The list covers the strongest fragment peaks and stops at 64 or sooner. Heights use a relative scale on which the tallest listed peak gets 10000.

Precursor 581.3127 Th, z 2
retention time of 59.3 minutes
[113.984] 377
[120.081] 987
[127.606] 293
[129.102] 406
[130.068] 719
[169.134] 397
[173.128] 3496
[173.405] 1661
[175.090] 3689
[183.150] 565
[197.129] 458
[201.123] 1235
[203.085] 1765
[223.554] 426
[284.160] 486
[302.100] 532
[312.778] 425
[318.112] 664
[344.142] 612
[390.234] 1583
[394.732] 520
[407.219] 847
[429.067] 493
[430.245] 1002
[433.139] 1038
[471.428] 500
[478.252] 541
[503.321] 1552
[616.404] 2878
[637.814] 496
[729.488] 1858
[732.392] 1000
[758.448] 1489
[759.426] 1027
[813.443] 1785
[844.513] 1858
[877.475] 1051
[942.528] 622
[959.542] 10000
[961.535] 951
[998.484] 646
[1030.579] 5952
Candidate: MADDILLSGVK [firm]
Modifications: none
Formula: C50H88N12O17S
Precursor error: -0.2 ppm
Explained intensity: 65%
Measured neutral mass: 1160.611 Da
Ions assigned: y1-H2O 129.102; internal LS-CO 173.128; a2 175.090; internal LS 201.123; b2 203.085; internal ADD 302.100; b3 318.112; y4 390.234; b4 433.139; y5 503.321; y6 616.404; y7 729.488; y8 844.513; y9 959.542; y10 1030.579

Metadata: Organism: Ferrimicrobium acidiphilum DSM 19497. Conditions of this sample: strain: DSM 19497; material: cells. Protease used: trypsin. The mass spectrometer used was Orbitrap Fusion, with HCD as the fragmentation method.